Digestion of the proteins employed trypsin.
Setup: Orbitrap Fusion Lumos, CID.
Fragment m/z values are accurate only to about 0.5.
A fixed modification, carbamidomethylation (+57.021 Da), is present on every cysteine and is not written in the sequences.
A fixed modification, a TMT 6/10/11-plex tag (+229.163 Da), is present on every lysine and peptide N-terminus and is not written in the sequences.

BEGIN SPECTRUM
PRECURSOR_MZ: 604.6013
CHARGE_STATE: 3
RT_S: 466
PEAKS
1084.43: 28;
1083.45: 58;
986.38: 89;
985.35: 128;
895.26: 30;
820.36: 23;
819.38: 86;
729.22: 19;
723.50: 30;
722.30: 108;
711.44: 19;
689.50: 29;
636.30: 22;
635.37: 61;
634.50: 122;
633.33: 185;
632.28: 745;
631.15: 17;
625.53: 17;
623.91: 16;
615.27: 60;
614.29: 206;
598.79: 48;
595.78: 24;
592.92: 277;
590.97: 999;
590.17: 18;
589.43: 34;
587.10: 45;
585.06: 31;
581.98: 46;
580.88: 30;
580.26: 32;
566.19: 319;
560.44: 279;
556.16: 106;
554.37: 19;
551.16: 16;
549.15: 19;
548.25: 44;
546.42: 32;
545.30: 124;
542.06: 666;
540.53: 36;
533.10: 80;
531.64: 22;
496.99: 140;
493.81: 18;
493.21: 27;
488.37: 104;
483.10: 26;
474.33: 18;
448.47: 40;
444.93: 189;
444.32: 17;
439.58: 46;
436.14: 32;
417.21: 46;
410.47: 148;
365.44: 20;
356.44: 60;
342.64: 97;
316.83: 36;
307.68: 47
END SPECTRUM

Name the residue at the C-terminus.
Arginine, R.

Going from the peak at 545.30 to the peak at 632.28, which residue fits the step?
The gap comes to 86.98. The residue that fits is serine (S), residue mass 87.03.

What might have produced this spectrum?
NSNSPPS(ph)PSSMNQR (confident, 99%)

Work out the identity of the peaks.
y7(2+) (410.47); y3 (417.21); y8-H3PO4(2+) (444.93); b7-H3PO4(2+) (448.47); b7-H2O(2+) (488.37); y9-H3PO4(2+) (493.21); b8-H3PO4(2+) (496.99); y9(2+) or y10-H3PO4(2+) (542.06); b3 (545.30); b3 13C (546.42); y4 (548.25); y4 13C (549.15); b9-H2O(2+) (580.26); b9(2+) (589.43); y10(2+) (590.97); b4-H2O (614.29); b4 (632.28); b4 13C (633.33); y6 (722.30); y7 (819.38); y7 13C (820.36); y9 (1083.45); y9 13C (1084.43)

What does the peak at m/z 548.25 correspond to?
m/z 548.25 represents y4, namely the last 4 residues (MNQR), charge 1+.

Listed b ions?
b3, b4 and b9.

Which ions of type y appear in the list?
y3, y4, y6, y7, y9 and y10.